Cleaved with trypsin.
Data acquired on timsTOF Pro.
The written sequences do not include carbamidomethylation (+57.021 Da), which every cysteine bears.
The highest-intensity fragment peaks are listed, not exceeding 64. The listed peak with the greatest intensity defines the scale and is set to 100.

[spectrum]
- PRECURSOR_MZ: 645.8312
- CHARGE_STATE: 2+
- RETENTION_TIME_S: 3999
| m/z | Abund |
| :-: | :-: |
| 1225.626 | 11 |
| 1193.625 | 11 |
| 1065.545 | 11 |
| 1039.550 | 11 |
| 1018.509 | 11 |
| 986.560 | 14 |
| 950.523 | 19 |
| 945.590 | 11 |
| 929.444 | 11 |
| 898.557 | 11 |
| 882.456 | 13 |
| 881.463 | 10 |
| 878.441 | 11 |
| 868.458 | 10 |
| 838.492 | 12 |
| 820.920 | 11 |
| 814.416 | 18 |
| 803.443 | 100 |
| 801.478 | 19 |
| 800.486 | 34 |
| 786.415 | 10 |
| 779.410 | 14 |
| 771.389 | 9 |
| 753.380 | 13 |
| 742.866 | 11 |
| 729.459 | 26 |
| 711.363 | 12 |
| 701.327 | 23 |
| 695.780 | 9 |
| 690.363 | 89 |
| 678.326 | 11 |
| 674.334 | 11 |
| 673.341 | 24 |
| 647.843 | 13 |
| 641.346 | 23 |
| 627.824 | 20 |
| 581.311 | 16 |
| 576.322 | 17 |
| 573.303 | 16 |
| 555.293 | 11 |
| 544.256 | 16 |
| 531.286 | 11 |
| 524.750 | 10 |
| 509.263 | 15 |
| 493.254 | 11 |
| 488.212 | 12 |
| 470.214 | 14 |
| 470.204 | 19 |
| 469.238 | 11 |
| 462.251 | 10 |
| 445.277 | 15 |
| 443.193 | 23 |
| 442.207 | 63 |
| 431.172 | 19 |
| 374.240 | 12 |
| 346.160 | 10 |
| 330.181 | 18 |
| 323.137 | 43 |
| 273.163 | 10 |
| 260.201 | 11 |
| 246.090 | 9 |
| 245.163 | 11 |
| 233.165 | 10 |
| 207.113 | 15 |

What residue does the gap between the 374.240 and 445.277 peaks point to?
The separation is 71.037, consistent with alanine (A) at residue mass 71.037.

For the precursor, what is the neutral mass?
Computed: 1289.648 Da. Method: (m/z − 1.00728) × 2.

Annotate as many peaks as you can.
260.201 y2+; 323.137 b3-H2O+; 374.240 y3+; 431.172 int(NMAN); 445.277 y4+; 470.204 b4-H2O+; 488.212 b4+; 576.322 y5+; 581.311 y10++; 673.341 y6-NH3+; 690.363 y6+; 786.415 y7-NH3+; 803.443 y7+; 950.523 y8+

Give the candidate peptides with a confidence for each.
EPNFINMANLK - secure

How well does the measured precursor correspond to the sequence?
Error +3.1 ppm vs. calculated m/z 645.8292.

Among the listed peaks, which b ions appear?
b4.

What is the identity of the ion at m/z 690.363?
m/z 690.363 = y6+; the last 6 residues (NMANLK), charge 1+.